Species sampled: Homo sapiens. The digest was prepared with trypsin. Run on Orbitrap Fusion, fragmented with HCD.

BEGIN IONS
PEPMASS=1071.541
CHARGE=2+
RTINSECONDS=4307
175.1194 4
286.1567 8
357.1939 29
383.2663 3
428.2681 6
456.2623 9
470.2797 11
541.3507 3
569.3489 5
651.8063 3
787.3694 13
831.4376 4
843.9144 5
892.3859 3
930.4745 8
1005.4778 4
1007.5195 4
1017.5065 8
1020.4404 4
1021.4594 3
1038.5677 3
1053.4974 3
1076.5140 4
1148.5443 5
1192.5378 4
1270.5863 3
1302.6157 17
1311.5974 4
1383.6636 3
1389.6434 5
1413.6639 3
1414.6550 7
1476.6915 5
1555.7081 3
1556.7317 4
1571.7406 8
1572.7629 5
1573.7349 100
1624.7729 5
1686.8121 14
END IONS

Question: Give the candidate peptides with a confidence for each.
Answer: VWAVLPSSPEAC(pam)GAASLQER
Match probability: 90%

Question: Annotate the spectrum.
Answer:
mz,ion
175.1194,y1
831.4376,y8
1005.4778,y9
1076.5140,y10
1302.6157,y12
651.8063,y12^2+
1389.6434,y13
1476.6915,y14
1573.7349,y15
787.3694,y15^2+
1686.8121,y16
843.9144,y16^2+
286.1567,b2
357.1939,b3
456.2623,b4
569.3489,b5
1555.7081,y15-H2O
1556.7317,y15-NH3
428.2681,a4
541.3507,a5
470.2797,WAVL internal

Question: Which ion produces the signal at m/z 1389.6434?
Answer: m/z 1389.6434 is labelled y13, which refers to the last 13 residues (SPEACGAASLQER), charge 1+.

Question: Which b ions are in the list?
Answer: b2, b3, b4 and b5.

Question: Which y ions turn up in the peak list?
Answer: y1, y8, y9, y10, y12, y13, y14, y15 and y16.